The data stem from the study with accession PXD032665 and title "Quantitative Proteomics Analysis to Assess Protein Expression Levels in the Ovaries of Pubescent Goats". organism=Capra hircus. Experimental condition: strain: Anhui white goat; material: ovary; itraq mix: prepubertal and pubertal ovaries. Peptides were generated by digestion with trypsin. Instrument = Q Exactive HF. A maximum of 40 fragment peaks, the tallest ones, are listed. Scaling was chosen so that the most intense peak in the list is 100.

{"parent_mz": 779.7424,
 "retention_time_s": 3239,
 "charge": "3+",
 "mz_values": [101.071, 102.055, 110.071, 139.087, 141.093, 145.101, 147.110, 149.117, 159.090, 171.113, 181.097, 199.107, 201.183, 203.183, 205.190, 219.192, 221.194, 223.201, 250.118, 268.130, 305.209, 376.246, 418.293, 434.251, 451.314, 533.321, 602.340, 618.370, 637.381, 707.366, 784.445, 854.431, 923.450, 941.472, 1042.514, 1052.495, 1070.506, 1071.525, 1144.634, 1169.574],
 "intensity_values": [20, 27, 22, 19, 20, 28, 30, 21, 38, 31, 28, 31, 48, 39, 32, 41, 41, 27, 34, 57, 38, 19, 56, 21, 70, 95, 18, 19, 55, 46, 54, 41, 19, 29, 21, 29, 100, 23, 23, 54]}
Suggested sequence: [iTRAQ8plex]-IDC[Propionamide]FSEVPTSVFGEK[iTRAQ8plex] [fairly high]
Chemical formula: C91[13C]14H165N23[15N]2O32S | Theoretical neutral mass: 2336.2184 Da | Explained intensity: 56% | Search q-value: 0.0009 | Source protein: Nucleolar protein 56 (NOP56, A0A452FTT6) | Measured neutral mass: 2336.205 Da | Order not fixed by the main ion series: P8-V11, G13-E14
Labelled peaks: 1070.51 b(6) | 533.32 b(2) | 451.31 y(1) | 418.29 b(1) | 637.38 y(3) | 784.45 y(4) | 1169.57 b(7) | 707.37 b(3) | 854.43 b(4) | 305.21 whole tag | 199.11 int(PT) | 171.11 int(PT-28) | 1052.50 b(6)-18 | 941.47 b(5) | 181.10 int(PT-18) | 102.06 immonium E | 1042.51 a(6) | 923.45 b(5)-18